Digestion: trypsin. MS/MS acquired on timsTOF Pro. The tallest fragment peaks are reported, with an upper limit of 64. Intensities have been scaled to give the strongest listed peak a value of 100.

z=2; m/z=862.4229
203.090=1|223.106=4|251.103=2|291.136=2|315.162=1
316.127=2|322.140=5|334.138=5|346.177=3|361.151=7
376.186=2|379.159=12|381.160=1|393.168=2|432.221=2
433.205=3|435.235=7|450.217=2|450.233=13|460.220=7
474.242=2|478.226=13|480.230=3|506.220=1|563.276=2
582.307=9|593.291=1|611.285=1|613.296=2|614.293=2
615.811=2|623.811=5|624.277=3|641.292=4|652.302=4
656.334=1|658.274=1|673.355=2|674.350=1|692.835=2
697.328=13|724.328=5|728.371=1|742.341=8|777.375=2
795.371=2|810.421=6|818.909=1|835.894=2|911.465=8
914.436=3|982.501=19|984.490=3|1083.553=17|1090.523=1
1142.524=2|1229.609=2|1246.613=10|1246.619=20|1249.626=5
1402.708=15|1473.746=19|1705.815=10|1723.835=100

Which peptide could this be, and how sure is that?
SYAGVYTATIDFC(+57.02)KK
P(correct): 0.99
Alternatives: none in contention

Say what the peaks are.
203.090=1 ?|223.106=4 a2|251.103=2 b2|291.136=2 ?|315.162=1 ?
316.127=2 ?|322.140=5 b3|334.138=5 ?|346.177=3 ?|361.151=7 b4-H2O
376.186=2 internal IDF|379.159=12 b4|381.160=1 ?|393.168=2 ?|432.221=2 ?
433.205=3 ?|435.235=7 y3|450.217=2 ?|450.233=13 a5|460.220=7 b5-H2O
474.242=2 ?|478.226=13 b5|480.230=3 ?|506.220=1 ?|563.276=2 ?
582.307=9 y4|593.291=1 ?|611.285=1 ?|613.296=2 a6|614.293=2 ?
615.811=2 ?|623.811=5 y10++|624.277=3 ?|641.292=4 b6|652.302=4 ?
656.334=1 ?|658.274=1 ?|673.355=2 y11++|674.350=1 ?|692.835=2 ?
697.328=13 y5|724.328=5 b7-H2O|728.371=1 y13-H2O++|742.341=8 b7|777.375=2 ?
795.371=2 b8-H2O|810.421=6 y6|818.909=1 y14++|835.894=2 ?|911.465=8 y7
914.436=3 b9|982.501=19 y8|984.490=3 ?|1083.553=17 y9|1090.523=1 ?
1142.524=2 b11|1229.609=2 ?|1246.613=10 y10|1246.619=20 ?|1249.626=5 ?
1402.708=15 y12|1473.746=19 y13|1705.815=10 ?|1723.835=100 p